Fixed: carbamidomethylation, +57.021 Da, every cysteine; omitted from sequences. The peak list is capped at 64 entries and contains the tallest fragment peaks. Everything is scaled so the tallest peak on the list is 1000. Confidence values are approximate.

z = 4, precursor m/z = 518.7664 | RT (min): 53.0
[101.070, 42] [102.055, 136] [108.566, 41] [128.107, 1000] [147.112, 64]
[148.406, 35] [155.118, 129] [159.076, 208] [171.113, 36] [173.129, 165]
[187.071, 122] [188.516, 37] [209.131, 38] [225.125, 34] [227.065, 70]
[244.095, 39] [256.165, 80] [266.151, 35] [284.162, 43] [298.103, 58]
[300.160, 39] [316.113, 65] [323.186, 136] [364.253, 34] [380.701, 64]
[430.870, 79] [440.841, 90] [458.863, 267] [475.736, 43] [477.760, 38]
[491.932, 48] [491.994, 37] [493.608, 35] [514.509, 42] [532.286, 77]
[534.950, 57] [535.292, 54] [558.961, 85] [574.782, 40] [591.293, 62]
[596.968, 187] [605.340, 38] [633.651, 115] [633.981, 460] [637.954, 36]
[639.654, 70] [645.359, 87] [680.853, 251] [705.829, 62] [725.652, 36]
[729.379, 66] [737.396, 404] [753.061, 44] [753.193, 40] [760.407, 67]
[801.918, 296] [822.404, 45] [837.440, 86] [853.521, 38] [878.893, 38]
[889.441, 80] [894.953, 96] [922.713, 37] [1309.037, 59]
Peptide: (ac)-LQDAEIARLMEDLDRNK
Assignment confidence: 99%
Runners-up: nothing close
Formula: C86H146N26O31S; Error: -0.1 ppm; Share of listed intensity explained: 62%; Protein: Protein S100-A6 (S100A6, P06703); Taxon: Homo sapiens; Measured neutral mass: 2071.036 Da; Order not shown by the fragments: A7-M10, R15-N16
Assignments: 147.11: y(1), 209.13: y(3) 2+, 532.29: y(4), 645.36: y(5), 323.19: y(5) 2+, 760.41: y(6), 380.70: y(6) 2+, 889.44: y(7), 680.85: y(11) 2+, 737.40: y(12) 2+, 491.93: y(12) 3+, 801.92: y(13) 2+, 534.95: y(13) 3+, 837.44: y(14) 2+, 894.95: y(15) 2+, 596.97: y(15) 3+, 639.65: y(16) 3+, 284.16: b(2), 266.15: b(2)-H2O, 705.83: b(12)-NH3 2+, 128.11: a(1), 256.17: a(2), 514.51: p-NH3 4+, 159.08: int(DA-CO), 187.07: int(DA), 244.10: int(QD), 298.10: int(DAE-H2O), 316.11: int(DAE), 101.07: immonium Q, 102.06: immonium E

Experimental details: Derived from Homo sapiens. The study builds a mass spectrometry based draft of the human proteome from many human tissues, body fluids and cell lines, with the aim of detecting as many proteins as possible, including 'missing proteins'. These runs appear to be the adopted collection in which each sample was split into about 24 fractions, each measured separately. Digestion: trypsin. Acquired with HCD fragmentation.